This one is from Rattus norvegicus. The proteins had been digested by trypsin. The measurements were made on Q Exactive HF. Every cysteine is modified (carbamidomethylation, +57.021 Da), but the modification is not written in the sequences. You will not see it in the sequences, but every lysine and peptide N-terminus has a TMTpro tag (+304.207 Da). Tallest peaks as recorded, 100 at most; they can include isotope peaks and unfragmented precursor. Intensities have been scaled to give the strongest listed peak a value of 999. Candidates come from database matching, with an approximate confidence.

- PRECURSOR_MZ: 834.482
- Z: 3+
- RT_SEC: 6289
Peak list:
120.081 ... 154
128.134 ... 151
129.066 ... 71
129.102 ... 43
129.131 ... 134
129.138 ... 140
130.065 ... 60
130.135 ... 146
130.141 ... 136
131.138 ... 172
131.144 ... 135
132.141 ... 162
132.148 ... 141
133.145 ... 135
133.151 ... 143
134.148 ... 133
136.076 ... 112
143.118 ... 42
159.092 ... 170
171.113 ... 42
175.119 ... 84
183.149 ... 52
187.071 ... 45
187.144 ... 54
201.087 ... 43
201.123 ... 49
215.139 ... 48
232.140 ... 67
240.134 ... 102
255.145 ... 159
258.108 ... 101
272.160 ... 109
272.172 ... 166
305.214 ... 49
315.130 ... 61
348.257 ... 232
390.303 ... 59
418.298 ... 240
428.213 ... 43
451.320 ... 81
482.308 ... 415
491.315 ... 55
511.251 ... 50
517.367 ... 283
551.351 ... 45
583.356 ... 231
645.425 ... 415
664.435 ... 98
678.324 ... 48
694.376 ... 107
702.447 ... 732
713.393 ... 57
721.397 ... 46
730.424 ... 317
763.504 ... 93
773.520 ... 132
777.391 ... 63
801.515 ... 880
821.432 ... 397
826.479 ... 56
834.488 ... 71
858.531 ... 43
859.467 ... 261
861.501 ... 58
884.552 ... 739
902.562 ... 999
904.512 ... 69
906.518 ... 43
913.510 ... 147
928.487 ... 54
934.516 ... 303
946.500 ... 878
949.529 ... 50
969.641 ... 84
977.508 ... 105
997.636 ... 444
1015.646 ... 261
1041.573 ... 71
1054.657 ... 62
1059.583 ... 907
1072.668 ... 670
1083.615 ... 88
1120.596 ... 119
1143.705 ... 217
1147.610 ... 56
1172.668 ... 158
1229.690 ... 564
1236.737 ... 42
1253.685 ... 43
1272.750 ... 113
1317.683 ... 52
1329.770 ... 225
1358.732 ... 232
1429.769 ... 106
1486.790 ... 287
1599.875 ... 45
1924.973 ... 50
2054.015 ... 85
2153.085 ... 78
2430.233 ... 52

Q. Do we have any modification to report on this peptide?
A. Modifications to report: none.

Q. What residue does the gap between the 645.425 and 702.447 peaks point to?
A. A difference of 57.022 is observed; it matches glycine (G), residue mass 57.021.

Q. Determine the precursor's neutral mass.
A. 2500.424 Da, obtained as 3 × (m/z − 1.00728).

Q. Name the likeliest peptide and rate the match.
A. IVQGVTLGAEGIISEFTPLPR, firm

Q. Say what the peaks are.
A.
175.119 → y1
272.172 → y2
482.308 → y4
583.356 → y5
730.424 → y6
859.467 → y7
946.500 → y8
1059.583 → y9
1172.668 → y10
1229.690 → y11
1358.732 → y12
1429.769 → y13
1486.790 → y14
1599.875 → y15
418.298 → b1
517.367 → b2
645.425 → b3
702.447 → b4
801.515 → b5
902.562 → b6
1015.646 → b7
1072.668 → b8
1143.705 → b9
1272.750 → b10
1329.770 → b11
255.145 → y2-NH3
713.393 → y6-NH3
928.487 → y8-H2O
1041.573 → y9-H2O
884.552 → b6-H2O
997.636 → b7-H2O
1054.657 → b8-H2O
390.303 → a1
773.520 → a5
129.066 → internal GA
143.118 → internal LG-CO
171.113 → internal LG
187.071 → internal EG
187.144 → internal TL-CO
201.087 → internal AE
201.123 → internal VT
215.139 → internal TL
258.108 → internal GAE
272.160 → internal TLG
315.130 → internal GAEG
120.081 → Imm-F
305.214 → cleaved tag
128.134 → reporter ion
129.131 → reporter ion
129.138 → reporter ion
130.135 → reporter ion
130.141 → reporter ion
131.138 → reporter ion
131.144 → reporter ion
132.141 → reporter ion
132.148 → reporter ion
133.145 → reporter ion
133.151 → reporter ion
134.148 → reporter ion